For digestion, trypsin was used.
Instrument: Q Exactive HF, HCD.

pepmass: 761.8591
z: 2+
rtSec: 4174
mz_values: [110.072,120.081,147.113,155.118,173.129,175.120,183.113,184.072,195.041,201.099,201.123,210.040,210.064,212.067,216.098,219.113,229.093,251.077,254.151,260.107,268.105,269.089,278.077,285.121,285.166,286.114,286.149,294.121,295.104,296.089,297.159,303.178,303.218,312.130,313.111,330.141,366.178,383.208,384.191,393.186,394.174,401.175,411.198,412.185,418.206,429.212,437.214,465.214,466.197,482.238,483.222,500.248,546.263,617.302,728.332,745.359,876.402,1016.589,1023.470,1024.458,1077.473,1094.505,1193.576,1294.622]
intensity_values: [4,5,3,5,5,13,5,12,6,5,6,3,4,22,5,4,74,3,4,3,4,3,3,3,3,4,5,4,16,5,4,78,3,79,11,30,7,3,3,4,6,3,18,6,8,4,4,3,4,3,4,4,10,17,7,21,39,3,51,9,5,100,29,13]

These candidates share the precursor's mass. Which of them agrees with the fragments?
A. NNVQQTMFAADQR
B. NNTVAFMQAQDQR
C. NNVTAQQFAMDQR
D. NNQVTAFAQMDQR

Answer: B

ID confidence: 99%
Assigned peaks: imm(F) (120.081), int TV-CO (173.129), y1 (175.120), int TV-H2O (183.113), a2 (201.099), int TV (201.123), b2-NH3 (212.067), int NT (216.098), int AF (219.113), b2 (229.093), int MQ (260.107), y2-H2O (285.166), y2-NH3 (286.149), y2 (303.178), b3-H2O (312.130), b3-NH3 (313.111), b3 (330.141), y3-NH3 (401.175), b4-H2O (411.198), b4-NH3 (412.185), y3 (418.206), b4 (429.212), b5-H2O (482.238), b5-NH3 (483.222), b5 (500.248), y4 (546.263), y5 (617.302), y6-NH3 (728.332), y6 (745.359), y7 (876.402), y8 (1023.470), y9-NH3 (1077.473), y9 (1094.505), y10 (1193.576), y11 (1294.622)